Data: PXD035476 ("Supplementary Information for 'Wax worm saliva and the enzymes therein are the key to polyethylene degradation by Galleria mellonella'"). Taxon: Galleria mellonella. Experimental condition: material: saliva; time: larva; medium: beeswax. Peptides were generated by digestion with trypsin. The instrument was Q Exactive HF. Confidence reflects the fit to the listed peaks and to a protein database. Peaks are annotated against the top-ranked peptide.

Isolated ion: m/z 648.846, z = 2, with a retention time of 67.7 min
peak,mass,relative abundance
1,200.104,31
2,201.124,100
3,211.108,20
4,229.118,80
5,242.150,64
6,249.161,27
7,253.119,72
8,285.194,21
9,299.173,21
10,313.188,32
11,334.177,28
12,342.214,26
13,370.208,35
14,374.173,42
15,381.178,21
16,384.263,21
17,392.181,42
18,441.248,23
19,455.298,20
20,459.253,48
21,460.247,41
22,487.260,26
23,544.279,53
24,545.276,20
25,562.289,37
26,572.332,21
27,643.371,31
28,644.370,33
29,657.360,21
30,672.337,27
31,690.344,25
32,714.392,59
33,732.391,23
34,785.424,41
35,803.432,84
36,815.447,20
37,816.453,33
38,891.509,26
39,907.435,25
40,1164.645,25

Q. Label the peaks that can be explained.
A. 201.124 [a2+], 803.432 [b8+], 229.118 [b2+], 253.119 [y2+], 242.150 [internal IGA], 544.279 [b5-H2O+], 374.173 [b3-H2O+], 392.181 [b3+], 785.424 [b8-H2O+], 562.289 [b5+], 313.188 [internal GALA], 200.104 [internal AGA], 334.177 [internal YLG], 487.260 [b4-H2O+], 732.391 [b7+], 381.178 [y4+], 657.360 [b6-H2O+], 299.173 [internal GIGA], 211.108 [b2-H2O+]

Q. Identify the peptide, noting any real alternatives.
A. EVYLGIGALAGAY
Confidence: 99%

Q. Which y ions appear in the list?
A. y2 and y4.